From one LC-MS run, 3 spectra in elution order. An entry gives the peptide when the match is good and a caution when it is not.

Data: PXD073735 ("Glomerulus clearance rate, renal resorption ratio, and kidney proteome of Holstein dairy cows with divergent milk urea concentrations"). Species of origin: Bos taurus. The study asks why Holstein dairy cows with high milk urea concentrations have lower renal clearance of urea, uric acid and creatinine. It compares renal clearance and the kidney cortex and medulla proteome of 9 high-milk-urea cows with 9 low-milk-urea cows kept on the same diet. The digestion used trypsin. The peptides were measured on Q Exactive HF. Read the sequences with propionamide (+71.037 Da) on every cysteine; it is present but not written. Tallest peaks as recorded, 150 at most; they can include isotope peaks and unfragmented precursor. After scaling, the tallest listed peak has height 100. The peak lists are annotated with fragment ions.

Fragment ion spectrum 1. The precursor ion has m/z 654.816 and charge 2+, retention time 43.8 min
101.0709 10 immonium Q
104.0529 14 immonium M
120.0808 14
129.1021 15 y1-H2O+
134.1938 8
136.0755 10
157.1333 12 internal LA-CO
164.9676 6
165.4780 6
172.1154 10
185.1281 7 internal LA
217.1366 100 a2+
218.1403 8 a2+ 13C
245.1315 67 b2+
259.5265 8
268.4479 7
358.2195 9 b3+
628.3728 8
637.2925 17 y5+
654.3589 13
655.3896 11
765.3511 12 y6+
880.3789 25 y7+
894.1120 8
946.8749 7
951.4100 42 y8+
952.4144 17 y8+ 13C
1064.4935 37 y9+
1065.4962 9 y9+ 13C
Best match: MLLADQGQSW(+31.99)K, 85%
Intensity explained: 77%
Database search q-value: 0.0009
Order not shown by the fragments: M1-L2, G7-K11

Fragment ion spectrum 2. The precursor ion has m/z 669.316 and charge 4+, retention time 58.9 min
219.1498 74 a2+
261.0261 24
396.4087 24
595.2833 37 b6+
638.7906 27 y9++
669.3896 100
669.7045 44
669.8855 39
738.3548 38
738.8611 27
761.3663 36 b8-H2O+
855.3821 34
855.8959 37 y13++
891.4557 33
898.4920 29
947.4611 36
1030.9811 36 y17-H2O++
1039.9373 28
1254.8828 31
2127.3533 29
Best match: VFGAGYPSLASM(+15.99)TVN(+0.98)DWYEQHRK via the M+1 peak, 30%; VFGAGYPSLASM(+15.99)TVNDWYEQHRK via the M+2 peak, 20%; VFGAGYPSLASM(+15.99)TVNDWYEQ(+0.98)HRK via the M+1 peak, 10%
The 1 Da shift has two readings: isotope or deamidation.

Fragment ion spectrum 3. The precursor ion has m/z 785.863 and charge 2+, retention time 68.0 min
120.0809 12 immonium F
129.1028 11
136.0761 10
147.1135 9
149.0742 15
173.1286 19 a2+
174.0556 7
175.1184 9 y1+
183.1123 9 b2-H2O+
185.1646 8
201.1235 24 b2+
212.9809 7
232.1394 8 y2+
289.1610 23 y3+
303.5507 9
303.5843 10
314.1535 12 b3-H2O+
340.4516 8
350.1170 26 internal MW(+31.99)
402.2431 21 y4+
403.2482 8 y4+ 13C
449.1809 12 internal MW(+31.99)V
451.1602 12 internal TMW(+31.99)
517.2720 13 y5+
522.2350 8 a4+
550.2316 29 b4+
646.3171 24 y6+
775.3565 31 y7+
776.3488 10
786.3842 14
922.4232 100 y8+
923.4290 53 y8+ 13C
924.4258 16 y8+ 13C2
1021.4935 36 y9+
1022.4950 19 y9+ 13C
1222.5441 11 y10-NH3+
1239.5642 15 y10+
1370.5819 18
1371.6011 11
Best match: VTMW(+31.99)VFEEDIGGR, 90%
Intensity explained: 79%
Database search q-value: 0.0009
Protein's organism: Bos taurus
Order not shown by the fragments: V1-T2